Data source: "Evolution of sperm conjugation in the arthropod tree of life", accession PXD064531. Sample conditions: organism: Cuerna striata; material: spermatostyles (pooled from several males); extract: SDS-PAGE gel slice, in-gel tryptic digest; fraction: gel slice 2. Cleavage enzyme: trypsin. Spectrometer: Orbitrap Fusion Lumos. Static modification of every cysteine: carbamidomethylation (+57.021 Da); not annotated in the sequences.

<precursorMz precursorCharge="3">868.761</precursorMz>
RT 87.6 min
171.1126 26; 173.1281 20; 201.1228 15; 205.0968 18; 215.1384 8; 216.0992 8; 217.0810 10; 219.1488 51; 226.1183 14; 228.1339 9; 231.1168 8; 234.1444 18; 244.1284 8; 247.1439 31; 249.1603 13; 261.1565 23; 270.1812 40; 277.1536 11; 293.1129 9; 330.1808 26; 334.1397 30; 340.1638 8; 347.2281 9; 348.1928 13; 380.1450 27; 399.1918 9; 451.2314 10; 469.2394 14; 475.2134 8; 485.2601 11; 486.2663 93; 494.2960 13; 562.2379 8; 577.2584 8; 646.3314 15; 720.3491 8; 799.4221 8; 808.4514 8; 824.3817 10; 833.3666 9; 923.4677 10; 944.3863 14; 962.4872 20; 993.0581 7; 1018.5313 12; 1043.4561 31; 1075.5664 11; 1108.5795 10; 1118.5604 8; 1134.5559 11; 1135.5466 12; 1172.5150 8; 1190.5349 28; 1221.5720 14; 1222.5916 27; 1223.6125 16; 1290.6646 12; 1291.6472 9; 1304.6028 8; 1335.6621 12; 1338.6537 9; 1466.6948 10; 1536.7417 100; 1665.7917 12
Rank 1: FVTVSEYLEPTDDGKDSQVFISK (99%)
Molecular formula: C117H178N26O41
Theoretical neutral mass: 2603.2643 Da
Explained intensity: 36%
From protein: Rab GDP dissociation inhibitor (g.27128, A0A1B6GUM8)
Measured neutral mass: 2603.261 Da
Order taken from the database: F1-V2, V4-L8, G14-K15, S17-V19, S22-K23
Labelled peaks:
171.1126 26 unassigned; 173.1281 20 unassigned; 201.1228 15 unassigned; 205.0968 18 unassigned; 215.1384 8 unassigned; 216.0992 8 unassigned; 217.0810 10 unassigned; 219.1488 51 a2; 226.1183 14 unassigned; 228.1339 9 unassigned; 231.1168 8 unassigned; 234.1444 18 y2; 244.1284 8 unassigned; 247.1439 31 b2; 249.1603 13 unassigned; 261.1565 23 unassigned; 270.1812 40 unassigned; 277.1536 11 unassigned; 293.1129 9 unassigned; 330.1808 26 b3-18; 334.1397 30 unassigned; 340.1638 8 unassigned; 347.2281 9 y3; 348.1928 13 b3; 380.1450 27 SEY internal; 399.1918 9 unassigned; 451.2314 10 unassigned; 469.2394 14 unassigned; 475.2134 8 unassigned; 485.2601 11 unassigned; 486.2663 93 unassigned; 494.2960 13 y4; 562.2379 8 unassigned; 577.2584 8 unassigned; 646.3314 15 unassigned; 720.3491 8 y13(2+); 799.4221 8 unassigned; 808.4514 8 y7; 824.3817 10 y15-18(2+); 833.3666 9 unassigned; 923.4677 10 y8; 944.3863 14 unassigned; 962.4872 20 y17-18(2+); 993.0581 7 unassigned; 1018.5313 12 unassigned; 1043.4561 31 unassigned; 1075.5664 11 unassigned; 1108.5795 10 y10; 1118.5604 8 unassigned; 1134.5559 11 unassigned; 1135.5466 12 unassigned; 1172.5150 8 unassigned; 1190.5349 28 unassigned; 1221.5720 14 unassigned; 1222.5916 27 unassigned; 1223.6125 16 y11; 1290.6646 12 unassigned; 1291.6472 9 unassigned; 1304.6028 8 unassigned; 1335.6621 12 unassigned; 1338.6537 9 y12; 1466.6948 10 unassigned; 1536.7417 100 y14; 1665.7917 12 y15